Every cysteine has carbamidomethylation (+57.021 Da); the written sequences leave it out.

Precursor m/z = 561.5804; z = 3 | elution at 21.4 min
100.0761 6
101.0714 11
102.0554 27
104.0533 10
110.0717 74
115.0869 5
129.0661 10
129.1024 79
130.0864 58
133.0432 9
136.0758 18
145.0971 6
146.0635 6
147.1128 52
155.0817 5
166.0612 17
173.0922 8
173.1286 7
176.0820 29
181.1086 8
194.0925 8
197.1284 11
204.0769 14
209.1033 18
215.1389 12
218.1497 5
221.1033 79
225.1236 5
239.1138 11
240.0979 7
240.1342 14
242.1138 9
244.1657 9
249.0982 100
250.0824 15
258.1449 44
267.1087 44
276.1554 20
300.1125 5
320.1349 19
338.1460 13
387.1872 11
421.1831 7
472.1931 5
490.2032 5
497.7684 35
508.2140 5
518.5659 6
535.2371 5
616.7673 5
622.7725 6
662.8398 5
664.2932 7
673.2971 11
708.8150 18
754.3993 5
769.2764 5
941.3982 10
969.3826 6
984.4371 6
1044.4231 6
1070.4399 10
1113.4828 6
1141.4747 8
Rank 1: EHATSLCRCYEEK (prob. 99%)
Elemental formula: C68H107N21O25S2
Share of listed intensity explained: 63%
Backbone bonds with an ion: 7 of 12
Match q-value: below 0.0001
From protein: COMM domain-containing protein 4 (Commd4, Q9CQ02)
Residues: 101-113
Annotation: 102.0554 a1, 110.0717 immonium H, 129.1024 y1-H2O, 130.0864 y1-NH3, 133.0432 immonium C(cam), 136.0758 immonium Y, 145.0971 int. AT-CO, 147.1128 y1, 155.0817 int. AT-H2O, 173.0922 int. AT, 181.1086 int. HA-CO, 209.1033 int. HA, 239.1138 a2, 249.0982 b2-H2O, 258.1449 y2-H2O, 267.1087 b2, 276.1554 y2, 320.1349 b3-H2O, 338.1460 b3, 387.1872 y3-H2O, 421.1831 b4-H2O, 508.2140 b5-H2O, 518.5659 y12+++, 622.7725 y9++, 664.2932 y10-H2O++, 673.2971 y10++, 708.8150 y11++, 1044.4231 y7

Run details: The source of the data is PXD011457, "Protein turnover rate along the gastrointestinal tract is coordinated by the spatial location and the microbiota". Origin (species): Mus musculus. Recorded for this sample: fraction: SAX fraction pH 11. The proteins underwent trypsin digestion. Fragmentation = HCD.